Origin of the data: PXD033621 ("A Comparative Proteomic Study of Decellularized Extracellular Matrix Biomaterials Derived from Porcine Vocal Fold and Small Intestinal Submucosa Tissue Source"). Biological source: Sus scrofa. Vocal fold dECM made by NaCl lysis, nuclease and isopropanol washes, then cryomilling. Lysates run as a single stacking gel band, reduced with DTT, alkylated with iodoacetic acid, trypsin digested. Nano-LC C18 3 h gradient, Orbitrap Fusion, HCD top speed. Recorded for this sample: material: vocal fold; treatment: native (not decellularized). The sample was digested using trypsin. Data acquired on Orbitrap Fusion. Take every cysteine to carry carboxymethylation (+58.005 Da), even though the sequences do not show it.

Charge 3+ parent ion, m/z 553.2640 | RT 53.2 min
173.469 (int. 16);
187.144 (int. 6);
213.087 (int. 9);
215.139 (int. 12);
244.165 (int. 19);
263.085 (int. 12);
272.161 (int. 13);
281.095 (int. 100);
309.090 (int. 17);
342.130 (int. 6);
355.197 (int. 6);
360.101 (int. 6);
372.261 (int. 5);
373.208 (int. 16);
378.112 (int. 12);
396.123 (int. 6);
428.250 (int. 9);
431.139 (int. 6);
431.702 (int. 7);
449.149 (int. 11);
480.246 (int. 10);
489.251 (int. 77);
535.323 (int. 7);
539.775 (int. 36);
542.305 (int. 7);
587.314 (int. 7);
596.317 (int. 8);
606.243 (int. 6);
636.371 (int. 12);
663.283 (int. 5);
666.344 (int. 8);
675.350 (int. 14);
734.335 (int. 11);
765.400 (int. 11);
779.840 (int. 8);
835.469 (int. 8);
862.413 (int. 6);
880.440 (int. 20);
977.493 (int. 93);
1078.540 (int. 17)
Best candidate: CFSALTPDETYKPK (0.99)
PTMs: only the fixed ones
Explained intensity: 85%
Bonds covered: 10 of 13
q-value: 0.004
Measured neutral mass: 1656.770 Da
Specificity: one end was not made by the enzyme
Peak labels: y2 (244.165), y3 (372.261), y4 (535.323), y5 (636.371), y7 (880.440), y8 (977.493), y8++ (489.251), y9 (1078.540), y9++ (539.775), y10++ (596.317), y12++ (675.350), b2 (309.090), b3 (396.123), y8-H2O++ (480.246), y10-H2O++ (587.314), y12-H2O++ (666.344), b3-H2O (378.112), b4-H2O (449.149), b6-H2O (663.283), a2 (281.095), internal LT-CO (187.144), internal PD (213.087), internal LT (215.139), internal SAL (272.161), internal PDE (342.130), internal SALT (373.208), internal PDETY (606.243), internal PDETYK (734.335)